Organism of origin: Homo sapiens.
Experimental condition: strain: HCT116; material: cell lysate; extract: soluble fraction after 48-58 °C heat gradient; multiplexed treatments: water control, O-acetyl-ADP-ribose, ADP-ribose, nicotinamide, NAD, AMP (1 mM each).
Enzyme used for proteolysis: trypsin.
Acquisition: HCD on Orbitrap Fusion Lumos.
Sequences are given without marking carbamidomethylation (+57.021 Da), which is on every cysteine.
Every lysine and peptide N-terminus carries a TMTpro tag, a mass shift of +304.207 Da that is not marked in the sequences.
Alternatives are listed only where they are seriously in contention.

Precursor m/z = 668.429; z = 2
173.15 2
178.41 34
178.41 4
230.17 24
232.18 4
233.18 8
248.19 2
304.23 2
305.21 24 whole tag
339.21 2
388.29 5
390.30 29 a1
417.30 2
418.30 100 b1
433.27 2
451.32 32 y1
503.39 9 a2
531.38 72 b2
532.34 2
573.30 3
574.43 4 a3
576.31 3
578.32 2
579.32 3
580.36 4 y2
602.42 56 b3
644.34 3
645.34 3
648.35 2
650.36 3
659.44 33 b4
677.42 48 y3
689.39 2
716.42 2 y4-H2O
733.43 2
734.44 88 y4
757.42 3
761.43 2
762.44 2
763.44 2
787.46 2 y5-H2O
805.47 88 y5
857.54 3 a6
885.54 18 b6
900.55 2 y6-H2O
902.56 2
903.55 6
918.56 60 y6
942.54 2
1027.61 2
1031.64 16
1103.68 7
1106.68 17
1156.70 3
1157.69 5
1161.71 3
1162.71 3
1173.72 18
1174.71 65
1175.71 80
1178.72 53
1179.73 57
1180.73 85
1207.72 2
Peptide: LIAGPEK [near certain]
Mods: only the fixed ones; Calculated monoisotopic mass: 1334.8419 Da; Intensity explained: 55%; Cleavages seen: 6 of 6; From protein: Nicotinate phosphoribosyltransferase (NAPRT, Q6XQN6); Location: 157-163; Neutral mass: 1334.843 Da; Order taken from the database: none